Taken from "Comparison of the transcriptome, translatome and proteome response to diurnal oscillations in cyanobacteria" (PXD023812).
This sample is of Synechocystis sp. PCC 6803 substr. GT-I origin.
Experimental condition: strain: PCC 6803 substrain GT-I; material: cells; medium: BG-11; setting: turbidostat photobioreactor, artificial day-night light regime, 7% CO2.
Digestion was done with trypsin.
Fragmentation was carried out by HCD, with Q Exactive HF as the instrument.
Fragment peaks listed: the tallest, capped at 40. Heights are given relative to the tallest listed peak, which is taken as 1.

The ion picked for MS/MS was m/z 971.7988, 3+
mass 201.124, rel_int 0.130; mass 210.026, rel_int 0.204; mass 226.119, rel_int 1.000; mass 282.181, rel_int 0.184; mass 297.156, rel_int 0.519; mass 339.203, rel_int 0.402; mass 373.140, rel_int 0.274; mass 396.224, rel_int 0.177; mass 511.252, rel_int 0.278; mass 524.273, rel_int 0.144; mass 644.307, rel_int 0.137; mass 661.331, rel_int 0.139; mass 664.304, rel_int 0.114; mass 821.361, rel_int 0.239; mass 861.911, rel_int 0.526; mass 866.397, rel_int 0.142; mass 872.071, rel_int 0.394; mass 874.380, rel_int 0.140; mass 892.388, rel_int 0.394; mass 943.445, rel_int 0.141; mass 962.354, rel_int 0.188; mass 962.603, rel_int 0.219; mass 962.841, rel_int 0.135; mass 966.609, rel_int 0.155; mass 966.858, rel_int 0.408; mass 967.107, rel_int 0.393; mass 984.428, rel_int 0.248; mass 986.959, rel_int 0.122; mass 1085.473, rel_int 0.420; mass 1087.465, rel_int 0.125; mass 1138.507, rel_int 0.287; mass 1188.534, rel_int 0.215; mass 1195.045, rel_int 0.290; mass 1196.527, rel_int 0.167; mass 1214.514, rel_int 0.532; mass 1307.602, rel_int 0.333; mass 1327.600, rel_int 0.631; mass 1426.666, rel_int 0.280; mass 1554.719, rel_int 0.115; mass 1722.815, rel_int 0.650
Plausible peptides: {"VSIPQIGDMSYPAQVLETYC(cam)HTFEK": 0.99}
Modifications: carbamidomethylation on C20 | Theoretical neutral mass: 2912.3725 Da | Precursor error: +0.7 ppm | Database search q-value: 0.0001 | Protein match: Mannose-1-phosphate guanyltransferase (sll1496, P74589) | Protein positions: 516-540 | Measured neutral mass: 2912.375 Da | Residues whose order the peaks leave open: V1-I3, P4-Q5, G7-M9, P12-A13, T22-K25
Peak annotations: y4 524.273, y5 661.331, y6 821.361, y7 984.428, y8 1085.473, y9 1214.514, y10 1327.600, y10^2 664.304, y11 1426.666, y12 1554.719, y14 1722.815, y14^2 861.911, y15^2 943.445, y16^2 986.959, y19^2 1138.507, y20^2 1195.045, y22^2 1307.602, y22^3 872.071, y5-NH3 644.307, b3-H2O 282.181, internal-SI 201.124, internal-PQ 226.119, internal-PAQ 297.156, internal-IPQ 339.203, internal-PQIG 396.224, internal-PQIGD 511.252